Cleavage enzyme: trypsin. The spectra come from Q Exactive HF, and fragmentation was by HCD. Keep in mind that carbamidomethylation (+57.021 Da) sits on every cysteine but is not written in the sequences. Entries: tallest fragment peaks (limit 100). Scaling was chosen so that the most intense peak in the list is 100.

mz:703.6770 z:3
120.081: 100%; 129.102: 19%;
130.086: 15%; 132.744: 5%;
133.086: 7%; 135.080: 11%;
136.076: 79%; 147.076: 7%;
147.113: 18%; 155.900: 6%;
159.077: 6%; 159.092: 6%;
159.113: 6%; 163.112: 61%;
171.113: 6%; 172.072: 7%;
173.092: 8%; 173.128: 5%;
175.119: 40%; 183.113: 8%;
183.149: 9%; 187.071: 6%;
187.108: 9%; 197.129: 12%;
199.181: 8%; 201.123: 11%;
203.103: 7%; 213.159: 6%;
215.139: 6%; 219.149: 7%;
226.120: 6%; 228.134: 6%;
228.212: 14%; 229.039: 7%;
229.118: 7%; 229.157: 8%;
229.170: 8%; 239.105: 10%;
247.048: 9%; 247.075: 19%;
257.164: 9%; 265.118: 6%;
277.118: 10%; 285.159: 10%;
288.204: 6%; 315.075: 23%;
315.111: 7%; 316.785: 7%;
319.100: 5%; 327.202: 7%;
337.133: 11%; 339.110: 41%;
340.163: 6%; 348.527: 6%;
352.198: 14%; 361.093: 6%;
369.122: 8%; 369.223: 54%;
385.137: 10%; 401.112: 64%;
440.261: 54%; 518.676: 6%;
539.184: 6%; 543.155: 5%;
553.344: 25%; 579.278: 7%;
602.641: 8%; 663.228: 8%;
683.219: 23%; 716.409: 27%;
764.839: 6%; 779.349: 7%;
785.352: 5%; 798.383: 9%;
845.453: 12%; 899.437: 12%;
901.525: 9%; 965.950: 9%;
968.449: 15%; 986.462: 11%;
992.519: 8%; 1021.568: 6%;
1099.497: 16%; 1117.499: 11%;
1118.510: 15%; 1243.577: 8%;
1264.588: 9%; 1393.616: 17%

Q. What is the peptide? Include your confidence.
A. [Acetyl]-GM[Oxidation]LSTHLTSMFEYLAPPR (fairly high, 85%)

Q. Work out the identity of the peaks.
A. 120.081 imm F, 136.076 imm Y, 173.128 LS-CO internal, 175.119 y1, 183.113 LS-H2O internal, 197.129 LT-H2O internal, 201.123 LS internal, 215.139 LT internal, 247.075 b2, 277.118 FE internal, 352.198 y3-NH3, 369.223 y3, 440.261 y4, 553.344 y5, 716.409 y6, 798.383 b7, 845.453 y7, 899.437 b8, 968.449 b9-H2O, 986.462 b9, 992.519 y8, 1099.497 b10-H2O, 1117.499 b10, 1118.510 b10 isotope, 1393.616 b12